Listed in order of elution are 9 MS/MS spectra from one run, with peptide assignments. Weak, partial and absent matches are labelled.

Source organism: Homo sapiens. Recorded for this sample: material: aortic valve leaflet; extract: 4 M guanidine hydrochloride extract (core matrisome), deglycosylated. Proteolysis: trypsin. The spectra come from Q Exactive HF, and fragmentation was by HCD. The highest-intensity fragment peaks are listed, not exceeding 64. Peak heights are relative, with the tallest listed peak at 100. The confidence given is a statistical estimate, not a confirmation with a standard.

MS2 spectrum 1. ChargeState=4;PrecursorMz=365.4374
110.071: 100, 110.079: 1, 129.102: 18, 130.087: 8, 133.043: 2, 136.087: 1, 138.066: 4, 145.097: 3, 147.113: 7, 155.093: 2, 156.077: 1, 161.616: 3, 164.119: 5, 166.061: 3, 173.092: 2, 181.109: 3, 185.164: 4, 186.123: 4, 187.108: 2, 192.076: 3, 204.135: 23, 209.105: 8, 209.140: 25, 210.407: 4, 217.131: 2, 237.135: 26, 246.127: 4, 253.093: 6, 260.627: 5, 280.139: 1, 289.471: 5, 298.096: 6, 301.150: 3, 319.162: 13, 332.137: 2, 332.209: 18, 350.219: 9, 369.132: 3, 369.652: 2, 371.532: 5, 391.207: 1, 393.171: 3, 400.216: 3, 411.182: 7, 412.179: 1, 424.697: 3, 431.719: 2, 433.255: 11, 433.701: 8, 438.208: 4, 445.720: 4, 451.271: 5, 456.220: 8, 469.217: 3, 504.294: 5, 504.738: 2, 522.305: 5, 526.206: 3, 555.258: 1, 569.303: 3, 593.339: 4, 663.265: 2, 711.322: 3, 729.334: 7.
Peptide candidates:
  HVLTAAHC[+57.0215]IHDGK (high)
PTMs: carbamidomethylation on C8
Precursor mass error: +0.5 ppm
Identified fragments:
110.071: 100 immonium H, 110.079: 1 unknown, 129.102: 18 y1-18, 130.087: 8 y1-17, 133.043: 2 immonium C(cam), 136.087: 1 unknown, 138.066: 4 unknown, 145.097: 3 internal-TA-28, 147.113: 7 y1, 155.093: 2 unknown, 156.077: 1 unknown, 161.616: 3 unknown, 164.119: 5 unknown, 166.061: 3 unknown, 173.092: 2 internal-TA, 181.109: 3 internal-AH-28, 185.164: 4 unknown, 186.123: 4 y2-18, 187.108: 2 y2-17, 192.076: 3 unknown, 204.135: 23 y2, 209.105: 8 internal-AH, 209.140: 25 a2, 210.407: 4 unknown, 217.131: 2 b4-18^2+, 237.135: 26 b2, 246.127: 4 unknown, 253.093: 6 internal-HD, 260.627: 5 unknown, 280.139: 1 internal-AAH, 289.471: 5 y7^3+, 298.096: 6 internal-HC[+57.0215], 301.150: 3 y3-18, 319.162: 13 y3, 332.137: 2 unknown, 332.209: 18 b3-18, 350.219: 9 b3, 369.132: 3 internal-AHC[+57.0215], 369.652: 2 unknown, 371.532: 5 unknown, 391.207: 1 unknown, 393.171: 3 unknown, 400.216: 3 unknown, 411.182: 7 internal-HC[+57.0215]I, 412.179: 1 unknown, 424.697: 3 y7-18^2+, 431.719: 2 unknown, 433.255: 11 b4-18, 433.701: 8 y7^2+, 438.208: 4 b12^3+, 445.720: 4 b8^2+, 451.271: 5 b4, 456.220: 8 y4, 469.217: 3 y8^2+, 504.294: 5 b5-18, 504.738: 2 y9^2+, 522.305: 5 b5, 526.206: 3 internal-C[+57.0215]IHD, 555.258: 1 y10^2+, 569.303: 3 y5, 593.339: 4 b6, 663.265: 2 unknown, 711.322: 3 y6-18, 729.334: 7 y6.

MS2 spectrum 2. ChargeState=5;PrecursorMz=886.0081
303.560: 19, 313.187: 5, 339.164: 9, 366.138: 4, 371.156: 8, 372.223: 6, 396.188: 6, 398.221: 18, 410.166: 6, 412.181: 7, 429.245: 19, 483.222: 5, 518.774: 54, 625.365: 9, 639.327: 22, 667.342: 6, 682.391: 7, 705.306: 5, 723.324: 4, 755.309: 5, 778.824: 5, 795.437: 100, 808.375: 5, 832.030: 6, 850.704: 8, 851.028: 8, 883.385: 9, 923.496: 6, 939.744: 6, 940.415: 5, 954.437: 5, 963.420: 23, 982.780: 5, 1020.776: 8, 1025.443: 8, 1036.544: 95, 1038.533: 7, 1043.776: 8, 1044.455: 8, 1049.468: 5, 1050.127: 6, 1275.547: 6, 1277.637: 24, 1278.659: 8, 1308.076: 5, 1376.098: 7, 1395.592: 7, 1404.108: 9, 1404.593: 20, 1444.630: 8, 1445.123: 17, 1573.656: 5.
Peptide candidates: no confident match

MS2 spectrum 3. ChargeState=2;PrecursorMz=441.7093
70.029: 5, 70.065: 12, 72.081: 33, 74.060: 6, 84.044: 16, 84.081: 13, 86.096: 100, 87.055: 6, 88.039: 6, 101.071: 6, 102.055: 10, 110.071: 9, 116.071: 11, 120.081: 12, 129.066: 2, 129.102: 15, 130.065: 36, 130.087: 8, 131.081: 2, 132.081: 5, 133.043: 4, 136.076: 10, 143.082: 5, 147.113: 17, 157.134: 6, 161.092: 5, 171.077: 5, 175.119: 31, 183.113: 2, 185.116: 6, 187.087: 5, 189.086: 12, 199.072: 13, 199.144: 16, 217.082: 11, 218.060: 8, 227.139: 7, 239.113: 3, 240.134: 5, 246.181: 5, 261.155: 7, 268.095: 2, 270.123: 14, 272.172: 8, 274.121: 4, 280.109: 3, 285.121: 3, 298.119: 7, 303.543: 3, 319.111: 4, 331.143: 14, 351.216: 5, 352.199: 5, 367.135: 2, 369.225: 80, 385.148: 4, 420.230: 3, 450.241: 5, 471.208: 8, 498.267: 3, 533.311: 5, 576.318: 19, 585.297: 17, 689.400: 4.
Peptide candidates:
  [-17.0265]-QWSEPPR (high)
PTMs: cyclisation to pyroglutamate on the N-terminus
Precursor mass error: +1.0 ppm
Identified fragments:
70.029: 5 unknown, 70.065: 12 immonium P, 72.081: 33 unknown, 74.060: 6 unknown, 84.044: 16 a1, 84.081: 13 unknown, 86.096: 100 unknown, 87.055: 6 unknown, 88.039: 6 unknown, 101.071: 6 immonium Q, 102.055: 10 immonium E, 110.071: 9 unknown, 116.071: 11 unknown, 120.081: 12 unknown, 129.066: 2 unknown, 129.102: 15 unknown, 130.065: 36 unknown, 130.087: 8 unknown, 131.081: 2 unknown, 132.081: 5 unknown, 133.043: 4 unknown, 136.076: 10 unknown, 143.082: 5 unknown, 147.113: 17 unknown, 157.134: 6 unknown, 161.092: 5 unknown, 171.077: 5 unknown, 175.119: 31 y1, 183.113: 2 unknown, 185.116: 6 unknown, 187.087: 5 unknown, 189.086: 12 unknown, 199.072: 13 unknown, 199.144: 16 unknown, 217.082: 11 unknown, 218.060: 8 unknown, 227.139: 7 unknown, 239.113: 3 unknown, 240.134: 5 unknown, 246.181: 5 unknown, 261.155: 7 unknown, 268.095: 2 unknown, 270.123: 14 a2, 272.172: 8 y2, 274.121: 4 unknown, 280.109: 3 b2-18, 285.121: 3 unknown, 298.119: 7 b2, 303.543: 3 unknown, 319.111: 4 unknown, 331.143: 14 unknown, 351.216: 5 y3-18, 352.199: 5 y3-17, 367.135: 2 unknown, 369.225: 80 y3, 385.148: 4 b3, 420.230: 3 unknown, 450.241: 5 unknown, 471.208: 8 unknown, 498.267: 3 y4, 533.311: 5 unknown, 576.318: 19 unknown, 585.297: 17 y5, 689.400: 4 unknown.

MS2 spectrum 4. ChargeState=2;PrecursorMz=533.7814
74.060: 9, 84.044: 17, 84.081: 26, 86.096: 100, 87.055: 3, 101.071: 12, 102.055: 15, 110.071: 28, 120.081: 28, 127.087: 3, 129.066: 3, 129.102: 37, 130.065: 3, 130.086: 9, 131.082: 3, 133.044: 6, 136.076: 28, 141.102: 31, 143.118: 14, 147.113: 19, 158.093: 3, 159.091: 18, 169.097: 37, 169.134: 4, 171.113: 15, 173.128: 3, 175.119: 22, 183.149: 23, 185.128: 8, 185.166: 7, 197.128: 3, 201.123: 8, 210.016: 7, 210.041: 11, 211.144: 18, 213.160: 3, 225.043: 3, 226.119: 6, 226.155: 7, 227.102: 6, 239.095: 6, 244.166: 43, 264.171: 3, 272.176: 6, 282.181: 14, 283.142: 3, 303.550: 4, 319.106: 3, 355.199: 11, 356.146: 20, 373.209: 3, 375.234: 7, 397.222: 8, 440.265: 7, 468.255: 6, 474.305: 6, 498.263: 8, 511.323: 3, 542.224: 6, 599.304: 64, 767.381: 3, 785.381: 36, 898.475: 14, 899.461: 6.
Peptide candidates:
  APLWPEEPK (high)
PTMs: none
Precursor mass error: -1.2 ppm
Identified fragments:
74.060: 9 unknown, 84.044: 17 immonium E-18, 84.081: 26 immonium K-17, 86.096: 100 immonium L/I, 87.055: 3 unknown, 101.071: 12 unknown, 102.055: 15 immonium E, 110.071: 28 unknown, 120.081: 28 unknown, 127.087: 3 unknown, 129.066: 3 unknown, 129.102: 37 y1-18, 130.065: 3 unknown, 130.086: 9 y1-17, 131.082: 3 unknown, 133.044: 6 unknown, 136.076: 28 unknown, 141.102: 31 a2, 143.118: 14 unknown, 147.113: 19 y1, 158.093: 3 unknown, 159.091: 18 immonium W, 169.097: 37 b2, 169.134: 4 unknown, 171.113: 15 unknown, 173.128: 3 unknown, 175.119: 22 unknown, 183.149: 23 internal-PL-28, 185.128: 8 unknown, 185.166: 7 unknown, 197.128: 3 unknown, 201.123: 8 unknown, 210.016: 7 unknown, 210.041: 11 unknown, 211.144: 18 internal-PL, 213.160: 3 unknown, 225.043: 3 unknown, 226.119: 6 unknown, 226.155: 7 y2-18, 227.102: 6 internal-PE, 239.095: 6 unknown, 244.166: 43 y2, 264.171: 3 b3-18, 272.176: 6 unknown, 282.181: 14 b3, 283.142: 3 unknown, 303.550: 4 unknown, 319.106: 3 unknown, 355.199: 11 y3-18, 356.146: 20 internal-PEE, 373.209: 3 y3, 375.234: 7 unknown, 397.222: 8 internal-PLW, 440.265: 7 unknown, 468.255: 6 unknown, 474.305: 6 unknown, 498.263: 8 y8^2+, 511.323: 3 unknown, 542.224: 6 internal-WPEE, 599.304: 64 y5, 767.381: 3 unknown, 785.381: 36 y6, 898.475: 14 y7, 899.461: 6 unknown.

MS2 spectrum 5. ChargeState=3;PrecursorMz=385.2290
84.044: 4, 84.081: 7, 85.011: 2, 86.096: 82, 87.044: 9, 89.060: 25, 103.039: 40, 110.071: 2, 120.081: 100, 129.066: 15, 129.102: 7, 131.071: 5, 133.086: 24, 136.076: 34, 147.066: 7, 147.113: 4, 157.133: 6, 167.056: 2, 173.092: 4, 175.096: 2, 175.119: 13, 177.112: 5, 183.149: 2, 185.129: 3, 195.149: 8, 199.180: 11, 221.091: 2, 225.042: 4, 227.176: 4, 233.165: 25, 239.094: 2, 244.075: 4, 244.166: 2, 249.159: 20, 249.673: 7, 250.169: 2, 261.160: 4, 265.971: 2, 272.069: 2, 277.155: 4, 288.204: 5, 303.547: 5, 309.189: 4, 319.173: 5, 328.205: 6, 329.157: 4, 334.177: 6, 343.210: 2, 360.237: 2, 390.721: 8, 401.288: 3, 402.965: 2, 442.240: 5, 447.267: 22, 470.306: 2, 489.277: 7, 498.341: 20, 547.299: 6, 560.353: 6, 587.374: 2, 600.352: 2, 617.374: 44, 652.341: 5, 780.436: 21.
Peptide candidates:
  FLLYGLSGRK (high)
PTMs: none
Precursor mass error: -0.3 ppm
Identified fragments:
84.044: 4 unknown, 84.081: 7 immonium K-17, 85.011: 2 unknown, 86.096: 82 immonium L/I, 87.044: 9 unknown, 89.060: 25 unknown, 103.039: 40 unknown, 110.071: 2 unknown, 120.081: 100 immonium F, 129.066: 15 unknown, 129.102: 7 y1-18, 131.071: 5 unknown, 133.086: 24 unknown, 136.076: 34 immonium Y, 147.066: 7 unknown, 147.113: 4 y1, 157.133: 6 unknown, 167.056: 2 unknown, 173.092: 4 unknown, 175.096: 2 unknown, 175.119: 13 unknown, 177.112: 5 unknown, 183.149: 2 unknown, 185.129: 3 unknown, 195.149: 8 unknown, 199.180: 11 internal-LL-28, 221.091: 2 internal-YG, 225.042: 4 unknown, 227.176: 4 internal-LL, 233.165: 25 a2, 239.094: 2 unknown, 244.075: 4 unknown, 244.166: 2 unknown, 249.159: 20 internal-LY-28, 249.673: 7 unknown, 250.169: 2 unknown, 261.160: 4 b2, 265.971: 2 unknown, 272.069: 2 unknown, 277.155: 4 internal-LY, 288.204: 5 unknown, 303.547: 5 unknown, 309.189: 4 y6^2+, 319.173: 5 unknown, 328.205: 6 unknown, 329.157: 4 unknown, 334.177: 6 internal-LYG, 343.210: 2 y3-17, 360.237: 2 y3, 390.721: 8 y7^2+, 401.288: 3 unknown, 402.965: 2 unknown, 442.240: 5 unknown, 447.267: 22 y4, 470.306: 2 unknown, 489.277: 7 unknown, 498.341: 20 unknown, 547.299: 6 unknown, 560.353: 6 y5, 587.374: 2 unknown, 600.352: 2 y6-17, 617.374: 44 y6, 652.341: 5 unknown, 780.436: 21 y7.

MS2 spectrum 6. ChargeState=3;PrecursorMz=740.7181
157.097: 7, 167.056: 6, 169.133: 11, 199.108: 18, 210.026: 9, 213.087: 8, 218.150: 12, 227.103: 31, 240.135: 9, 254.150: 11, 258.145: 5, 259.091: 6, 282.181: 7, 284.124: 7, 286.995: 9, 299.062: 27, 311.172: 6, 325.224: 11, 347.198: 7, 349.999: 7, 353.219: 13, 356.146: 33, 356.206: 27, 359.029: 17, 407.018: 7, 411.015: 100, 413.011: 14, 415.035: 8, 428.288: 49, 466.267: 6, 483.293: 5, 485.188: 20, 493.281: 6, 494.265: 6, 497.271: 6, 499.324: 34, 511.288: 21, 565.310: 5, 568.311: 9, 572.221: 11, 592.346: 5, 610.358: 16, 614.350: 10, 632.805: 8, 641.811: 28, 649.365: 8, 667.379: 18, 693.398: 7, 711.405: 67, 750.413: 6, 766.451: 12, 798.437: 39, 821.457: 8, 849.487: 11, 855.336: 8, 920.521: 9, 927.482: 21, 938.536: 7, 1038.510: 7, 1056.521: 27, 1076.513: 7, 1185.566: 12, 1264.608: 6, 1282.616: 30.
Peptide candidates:
  VGPVSAVGVTAPEEESPDAPLAK (high)
PTMs: none
Precursor mass error: +0.1 ppm
Identified fragments:
157.097: 7 b2, 167.056: 6 unknown, 169.133: 11 unknown, 199.108: 18 internal-PE-28, 210.026: 9 unknown, 213.087: 8 internal-PD, 218.150: 12 y2, 227.103: 31 internal-PE, 240.135: 9 internal-VSA-18, 254.150: 11 b3, 258.145: 5 internal-VSA, 259.091: 6 internal-EE, 282.181: 7 internal-APL, 284.124: 7 internal-PDA, 286.995: 9 unknown, 299.062: 27 unknown, 311.172: 6 unknown, 325.224: 11 a4, 347.198: 7 y7-18^2+, 349.999: 7 unknown, 353.219: 13 b4, 356.146: 33 internal-PEE, 356.206: 27 y7^2+, 359.029: 17 unknown, 407.018: 7 unknown, 411.015: 100 unknown, 413.011: 14 unknown, 415.035: 8 unknown, 428.288: 49 y4, 466.267: 6 unknown, 483.293: 5 a6, 485.188: 20 internal-PEEE, 493.281: 6 b6-18, 494.265: 6 internal-PDAPL, 497.271: 6 unknown, 499.324: 34 y5, 511.288: 21 b6, 565.310: 5 unknown, 568.311: 9 unknown, 572.221: 11 internal-PEEES, 592.346: 5 b7-18, 610.358: 16 b7, 614.350: 10 y6, 632.805: 8 y12-18^2+, 641.811: 28 y12^2+, 649.365: 8 b8-18, 667.379: 18 b8, 693.398: 7 y7-18, 711.405: 67 y7, 750.413: 6 unknown, 766.451: 12 b9, 798.437: 39 y8, 821.457: 8 unknown, 849.487: 11 b10-18, 855.336: 8 unknown, 920.521: 9 b11-18, 927.482: 21 y9, 938.536: 7 b11, 1038.510: 7 y10-18, 1056.521: 27 y10, 1076.513: 7 unknown, 1185.566: 12 y11, 1264.608: 6 y12-18, 1282.616: 30 y12.

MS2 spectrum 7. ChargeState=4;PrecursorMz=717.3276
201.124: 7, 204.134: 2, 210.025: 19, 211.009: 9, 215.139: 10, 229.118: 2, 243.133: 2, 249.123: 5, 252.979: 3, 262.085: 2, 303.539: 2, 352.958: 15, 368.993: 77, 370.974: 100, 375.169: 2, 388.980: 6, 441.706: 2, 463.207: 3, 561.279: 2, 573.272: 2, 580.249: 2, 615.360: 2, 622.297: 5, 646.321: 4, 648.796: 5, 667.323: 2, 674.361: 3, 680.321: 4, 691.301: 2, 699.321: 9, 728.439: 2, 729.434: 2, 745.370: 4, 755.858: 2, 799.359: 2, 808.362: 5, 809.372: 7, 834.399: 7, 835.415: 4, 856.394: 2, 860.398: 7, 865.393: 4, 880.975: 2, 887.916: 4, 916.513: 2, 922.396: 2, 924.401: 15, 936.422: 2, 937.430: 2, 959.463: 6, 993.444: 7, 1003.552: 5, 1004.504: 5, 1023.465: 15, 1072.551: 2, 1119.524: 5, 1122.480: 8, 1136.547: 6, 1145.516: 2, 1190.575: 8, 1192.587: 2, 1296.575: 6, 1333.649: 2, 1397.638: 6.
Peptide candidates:
  ADVQAHGEGQEFSITC[+57.0215]LVDEEEM[+15.9949]KK (high)
PTMs: carbamidomethylation on C16 and oxidation on M23
Precursor mass error: +0.6 ppm
Identified fragments:
201.124: 7 unknown, 204.134: 2 unknown, 210.025: 19 unknown, 211.009: 9 unknown, 215.139: 10 unknown, 229.118: 2 unknown, 243.133: 2 unknown, 249.123: 5 unknown, 252.979: 3 unknown, 262.085: 2 unknown, 303.539: 2 unknown, 352.958: 15 unknown, 368.993: 77 unknown, 370.974: 100 unknown, 375.169: 2 internal-ITC[+57.0215], 388.980: 6 unknown, 441.706: 2 unknown, 463.207: 3 unknown, 561.279: 2 unknown, 573.272: 2 unknown, 580.249: 2 unknown, 615.360: 2 unknown, 622.297: 5 b6, 646.321: 4 unknown, 648.796: 5 y10^2+, 667.323: 2 y11-64^2+, 674.361: 3 unknown, 680.321: 4 y5, 691.301: 2 unknown, 699.321: 9 y11^2+, 728.439: 2 unknown, 729.434: 2 unknown, 745.370: 4 y6-64, 755.858: 2 y12^2+, 799.359: 2 unknown, 808.362: 5 b8, 809.372: 7 y6, 834.399: 7 unknown, 835.415: 4 unknown, 856.394: 2 unknown, 860.398: 7 y7-64, 865.393: 4 b9, 880.975: 2 unknown, 887.916: 4 unknown, 916.513: 2 unknown, 922.396: 2 unknown, 924.401: 15 y7, 936.422: 2 unknown, 937.430: 2 y15^2+, 959.463: 6 unknown, 993.444: 7 b10, 1003.552: 5 unknown, 1004.504: 5 unknown, 1023.465: 15 y8, 1072.551: 2 y9-64, 1119.524: 5 y9-17, 1122.480: 8 b11, 1136.547: 6 y9, 1145.516: 2 unknown, 1190.575: 8 unknown, 1192.587: 2 unknown, 1296.575: 6 y10, 1333.649: 2 unknown, 1397.638: 6 y11.

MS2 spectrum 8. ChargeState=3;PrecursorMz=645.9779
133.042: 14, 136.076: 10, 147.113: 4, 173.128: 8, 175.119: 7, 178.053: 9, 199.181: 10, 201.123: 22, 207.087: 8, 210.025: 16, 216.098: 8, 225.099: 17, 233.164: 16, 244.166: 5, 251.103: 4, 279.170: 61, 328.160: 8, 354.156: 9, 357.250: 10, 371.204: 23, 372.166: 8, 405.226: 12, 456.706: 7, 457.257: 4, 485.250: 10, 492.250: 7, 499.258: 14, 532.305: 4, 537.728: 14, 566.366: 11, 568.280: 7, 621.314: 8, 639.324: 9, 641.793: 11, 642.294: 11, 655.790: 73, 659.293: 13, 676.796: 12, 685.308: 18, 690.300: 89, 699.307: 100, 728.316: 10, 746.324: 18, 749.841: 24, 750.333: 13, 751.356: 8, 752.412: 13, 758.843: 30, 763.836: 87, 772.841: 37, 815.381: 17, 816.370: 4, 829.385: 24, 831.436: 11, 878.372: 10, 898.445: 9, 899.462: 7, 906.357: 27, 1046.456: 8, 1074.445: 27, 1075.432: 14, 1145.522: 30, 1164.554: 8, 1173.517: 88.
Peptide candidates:
  RVDQC[+57.0215]SC[+57.0215]PAVHSFIFI (high)
PTMs: carbamidomethylation on C5 and carbamidomethylation on C7
Precursor mass error: -0.6 ppm
Identified fragments:
133.042: 14 immonium C(cam), 136.076: 10 unknown, 147.113: 4 unknown, 173.128: 8 unknown, 175.119: 7 unknown, 178.053: 9 unknown, 199.181: 10 unknown, 201.123: 22 unknown, 207.087: 8 internal-HS-18, 210.025: 16 unknown, 216.098: 8 unknown, 225.099: 17 internal-HS, 233.164: 16 unknown, 244.166: 5 unknown, 251.103: 4 unknown, 279.170: 61 y2, 328.160: 8 unknown, 354.156: 9 internal-HSF-18, 357.250: 10 unknown, 371.204: 23 b3, 372.166: 8 internal-HSF, 405.226: 12 internal-PAVH, 456.706: 7 unknown, 457.257: 4 unknown, 485.250: 10 internal-HSFI, 492.250: 7 unknown, 499.258: 14 b4, 532.305: 4 unknown, 537.728: 14 b9^2+, 566.366: 11 unknown, 568.280: 7 unknown, 621.314: 8 unknown, 639.324: 9 y11^2+, 641.793: 11 unknown, 642.294: 11 unknown, 655.790: 73 b11^2+, 659.293: 13 b5, 676.796: 12 unknown, 685.308: 18 unknown, 690.300: 89 b12-18^2+, 699.307: 100 b12^2+, 728.316: 10 b6-18, 746.324: 18 b6, 749.841: 24 unknown, 750.333: 13 unknown, 751.356: 8 unknown, 752.412: 13 unknown, 758.843: 30 unknown, 763.836: 87 b13-18^2+, 772.841: 37 b13^2+, 815.381: 17 unknown, 816.370: 4 unknown, 829.385: 24 b14^2+, 831.436: 11 unknown, 878.372: 10 unknown, 898.445: 9 unknown, 899.462: 7 unknown, 906.357: 27 b7, 1046.456: 8 a9, 1074.445: 27 b9, 1075.432: 14 unknown, 1145.522: 30 a10, 1164.554: 8 unknown, 1173.517: 88 b10.

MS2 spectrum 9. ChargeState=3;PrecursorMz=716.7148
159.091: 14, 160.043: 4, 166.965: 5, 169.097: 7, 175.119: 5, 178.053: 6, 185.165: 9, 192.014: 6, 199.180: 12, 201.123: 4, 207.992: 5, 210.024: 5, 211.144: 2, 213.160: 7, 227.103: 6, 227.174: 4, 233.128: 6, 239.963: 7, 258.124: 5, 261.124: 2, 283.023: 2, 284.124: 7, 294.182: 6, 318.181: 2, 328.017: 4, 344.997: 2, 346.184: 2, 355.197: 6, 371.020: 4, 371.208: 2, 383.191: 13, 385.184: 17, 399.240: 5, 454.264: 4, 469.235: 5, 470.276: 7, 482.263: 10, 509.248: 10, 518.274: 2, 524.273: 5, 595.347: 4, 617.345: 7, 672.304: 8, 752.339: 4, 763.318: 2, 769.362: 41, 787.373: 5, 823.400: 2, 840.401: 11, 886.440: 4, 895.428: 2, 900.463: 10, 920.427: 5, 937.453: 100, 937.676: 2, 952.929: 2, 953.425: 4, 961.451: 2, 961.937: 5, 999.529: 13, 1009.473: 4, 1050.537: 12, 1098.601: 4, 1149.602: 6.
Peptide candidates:
  VLWAFPEGVVLPAPYYGNR (high)
PTMs: none
Precursor mass error: +1.0 ppm
Identified fragments:
159.091: 14 immonium W, 160.043: 4 unknown, 166.965: 5 unknown, 169.097: 7 internal-PA, 175.119: 5 y1, 178.053: 6 unknown, 185.165: 9 a2, 192.014: 6 unknown, 199.180: 12 unknown, 201.123: 4 unknown, 207.992: 5 unknown, 210.024: 5 unknown, 211.144: 2 internal-LP, 213.160: 7 b2, 227.103: 6 internal-PE, 227.174: 4 unknown, 233.128: 6 internal-PY-28, 239.963: 7 unknown, 258.124: 5 internal-WA, 261.124: 2 internal-PY, 283.023: 2 unknown, 284.124: 7 internal-PEG, 294.182: 6 unknown, 318.181: 2 unknown, 328.017: 4 unknown, 344.997: 2 unknown, 346.184: 2 y3, 355.197: 6 unknown, 371.020: 4 unknown, 371.208: 2 internal-LWA, 383.191: 13 internal-PEGV, 385.184: 17 y6^2+, 399.240: 5 b3, 454.264: 4 unknown, 469.235: 5 y8^2+, 470.276: 7 b4, 482.263: 10 internal-PEGVV, 509.248: 10 y4, 518.274: 2 internal-LWAF, 524.273: 5 unknown, 595.347: 4 internal-PEGVVL, 617.345: 7 b5, 672.304: 8 y5, 752.339: 4 y6-17, 763.318: 2 unknown, 769.362: 41 y6, 787.373: 5 unknown, 823.400: 2 unknown, 840.401: 11 y7, 886.440: 4 unknown, 895.428: 2 unknown, 900.463: 10 b8, 920.427: 5 y8-17, 937.453: 100 y8, 937.676: 2 unknown, 952.929: 2 unknown, 953.425: 4 unknown, 961.451: 2 unknown, 961.937: 5 unknown, 999.529: 13 b9, 1009.473: 4 unknown, 1050.537: 12 y9, 1098.601: 4 b10, 1149.602: 6 y10.